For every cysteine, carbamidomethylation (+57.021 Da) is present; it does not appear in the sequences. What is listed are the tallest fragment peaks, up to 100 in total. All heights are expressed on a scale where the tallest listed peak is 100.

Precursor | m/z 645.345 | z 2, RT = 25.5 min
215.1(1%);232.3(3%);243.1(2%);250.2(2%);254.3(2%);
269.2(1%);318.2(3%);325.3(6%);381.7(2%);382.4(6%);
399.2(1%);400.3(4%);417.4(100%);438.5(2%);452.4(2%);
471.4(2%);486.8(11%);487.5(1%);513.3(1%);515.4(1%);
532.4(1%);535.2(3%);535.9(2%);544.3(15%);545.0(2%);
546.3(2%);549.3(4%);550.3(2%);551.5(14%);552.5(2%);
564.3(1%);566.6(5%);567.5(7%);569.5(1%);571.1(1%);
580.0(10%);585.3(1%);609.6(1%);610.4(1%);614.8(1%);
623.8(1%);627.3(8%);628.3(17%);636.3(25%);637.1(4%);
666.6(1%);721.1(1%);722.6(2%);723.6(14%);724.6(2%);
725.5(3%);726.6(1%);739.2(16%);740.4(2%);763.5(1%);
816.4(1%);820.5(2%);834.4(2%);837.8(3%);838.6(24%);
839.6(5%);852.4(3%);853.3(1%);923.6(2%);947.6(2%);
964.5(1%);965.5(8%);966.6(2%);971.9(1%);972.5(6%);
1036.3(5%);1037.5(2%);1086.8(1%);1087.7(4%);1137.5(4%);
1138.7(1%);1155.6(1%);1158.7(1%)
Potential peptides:
1. MADK[Label:13C(6)]DGDLIATK[Label:13C(6)], 99%
Calculated mass: 1288.6736 Da
Cleavages seen: 10 of 11
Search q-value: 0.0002
Taxon: Mus musculus
Order taken from the database: G6-D7
Marked peaks: {"y2": 254.3, "y3": 325.3, "y4": 438.5, "y5": 551.5, "y7": 723.6, "y8": 838.6, "y9": 972.5, "y9++": 486.8, "y10": 1087.7, "y10++": 544.3, "y11++": 580.0, "b3": 318.2, "b5": 567.5, "b7": 739.2, "b8": 852.4, "b9": 965.5, "b11": 1137.5, "b5-H2O": 549.3, "b8-H2O": 834.4, "parent-H2O++": 636.3, "y5 iso1": 552.5, "y7 iso1": 724.6, "y8 iso1": 839.6, "b8 iso1": 853.3, "b9 iso1": 966.6}

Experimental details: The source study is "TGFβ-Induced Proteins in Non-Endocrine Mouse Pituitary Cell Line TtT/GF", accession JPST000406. The sample was taken from Mus musculus. Recorded for this sample: strain: TtT/GF; material: cultured cells; silac mix: vehicle (light) and SB431542 TGFβ receptor I inhibitor (heavy); fraction: fraction 4. Peptides were produced with trypsin as the protease. Measured on LTQ Orbitrap. Fragment tolerance: 0.5 m/z.